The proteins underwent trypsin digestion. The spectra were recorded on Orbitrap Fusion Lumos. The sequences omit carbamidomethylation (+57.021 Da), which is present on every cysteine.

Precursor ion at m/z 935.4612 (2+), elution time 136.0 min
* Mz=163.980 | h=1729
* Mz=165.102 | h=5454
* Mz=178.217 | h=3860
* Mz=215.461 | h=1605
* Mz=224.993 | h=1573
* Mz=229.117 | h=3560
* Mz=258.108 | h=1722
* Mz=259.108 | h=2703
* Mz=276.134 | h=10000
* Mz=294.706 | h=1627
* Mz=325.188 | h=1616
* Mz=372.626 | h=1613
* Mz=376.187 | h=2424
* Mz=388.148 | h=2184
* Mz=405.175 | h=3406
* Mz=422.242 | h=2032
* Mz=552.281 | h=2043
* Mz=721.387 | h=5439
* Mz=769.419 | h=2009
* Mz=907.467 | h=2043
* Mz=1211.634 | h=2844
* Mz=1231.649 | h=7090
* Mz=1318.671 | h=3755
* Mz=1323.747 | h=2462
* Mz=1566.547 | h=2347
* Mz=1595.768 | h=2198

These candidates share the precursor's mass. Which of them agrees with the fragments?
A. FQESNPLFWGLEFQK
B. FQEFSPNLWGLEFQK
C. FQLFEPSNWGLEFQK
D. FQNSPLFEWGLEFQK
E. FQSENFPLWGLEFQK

FQEFSPNLWGLEFQK, option B. Matched ions (b and y): 6 for A, 8 for B, 5 for C, 5 for D and 5 for E.

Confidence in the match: near certain
Peak assignments: internal QE at 258.108 | b2-17 at 259.108 | b2 at 276.134 | internal PNL at 325.188 | b3-17 at 388.148 | b3 at 405.175 | y3 at 422.242 | y6 at 721.387 | y7 at 907.467 | y10 at 1231.649 | y11 at 1318.671 | b13 at 1595.768